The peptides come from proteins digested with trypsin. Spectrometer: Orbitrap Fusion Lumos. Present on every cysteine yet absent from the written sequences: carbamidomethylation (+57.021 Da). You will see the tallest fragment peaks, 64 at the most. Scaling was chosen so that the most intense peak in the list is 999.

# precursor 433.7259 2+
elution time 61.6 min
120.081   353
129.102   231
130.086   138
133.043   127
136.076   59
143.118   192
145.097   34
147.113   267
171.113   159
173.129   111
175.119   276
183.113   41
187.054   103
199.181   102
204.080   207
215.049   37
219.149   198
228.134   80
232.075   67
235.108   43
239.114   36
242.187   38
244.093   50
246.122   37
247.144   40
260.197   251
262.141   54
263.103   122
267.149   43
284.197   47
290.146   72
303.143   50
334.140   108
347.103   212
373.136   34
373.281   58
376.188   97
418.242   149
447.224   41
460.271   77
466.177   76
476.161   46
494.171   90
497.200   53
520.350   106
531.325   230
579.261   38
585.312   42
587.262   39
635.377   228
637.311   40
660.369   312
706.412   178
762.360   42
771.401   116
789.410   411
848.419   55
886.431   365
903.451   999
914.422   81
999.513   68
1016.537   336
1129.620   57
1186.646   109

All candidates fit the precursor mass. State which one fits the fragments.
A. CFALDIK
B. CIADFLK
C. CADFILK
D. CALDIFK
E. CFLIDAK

C
Matched b and y ions: 3 for A, 3 for B, 9 for C, 4 for D and 2 for E.

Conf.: 99%
Annotation: 147.113 (y1), 260.197 (y2), 373.281 (y3), 520.350 (y4), 635.377 (y5), 706.412 (y6), 232.075 (b2), 347.103 (b3), 494.171 (b4), 129.102 (y1-H2O), 130.086 (y1-NH3), 242.187 (y2-H2O), 476.161 (b4-H2O), 133.043 (a1), 204.080 (a2), 466.177 (a4), 334.140 (internal-ADF), 376.188 (internal-DFI), 447.224 (internal-ADFI), 120.081 (imm. F)
Looks chimeric with: LGLLNEEIKDR [z=3] - 171.113 (b2), 175.119 (y1), 284.197 (b3), 290.146 (y2), 418.242 (y3), 531.325 (y4), 660.369 (y5), 789.410 (y6), 903.451 (y7), 1016.537 (y8), 1129.620 (y9), 1186.646 (y10)